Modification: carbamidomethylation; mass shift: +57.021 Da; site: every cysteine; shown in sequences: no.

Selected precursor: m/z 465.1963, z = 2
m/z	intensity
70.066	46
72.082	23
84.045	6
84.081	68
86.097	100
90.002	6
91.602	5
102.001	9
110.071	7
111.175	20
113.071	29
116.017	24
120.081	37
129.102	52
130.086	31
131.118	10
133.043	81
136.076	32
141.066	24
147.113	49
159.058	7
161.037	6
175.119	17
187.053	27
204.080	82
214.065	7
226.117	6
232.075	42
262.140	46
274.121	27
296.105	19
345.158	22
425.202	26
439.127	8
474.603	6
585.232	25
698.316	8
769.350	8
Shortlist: {"CALCYDK": "confident, 99%"}
Modified residues: only the fixed ones
Formula: C38H60N10O13S2
Theoretical neutral mass: 928.3783 Da
Bonds covered: 6 of 6
Measured neutral mass: 928.378 Da
Stretches of unproven order: none
Marked peaks: 84.081 Imm-K-17, 86.097 Imm-L/I, 129.102 y1-18, 130.086 y1-17, 133.043 a1, 136.076 Imm-Y, 147.113 y1, 204.080 a2, 214.065 b2-18, 232.075 b2, 262.140 y2, 274.121 int. LC, 345.158 b3, 425.202 y3, 439.127 int. CYD, 585.232 y4, 698.316 y5, 769.350 y6

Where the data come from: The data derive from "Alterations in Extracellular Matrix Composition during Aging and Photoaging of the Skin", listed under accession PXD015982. Sample source (organism): Homo sapiens. Experimental condition: material: skin, inner arm (sun-protected). Cleaved with trypsin. The instrument in this experiment was LTQ Orbitrap Velos.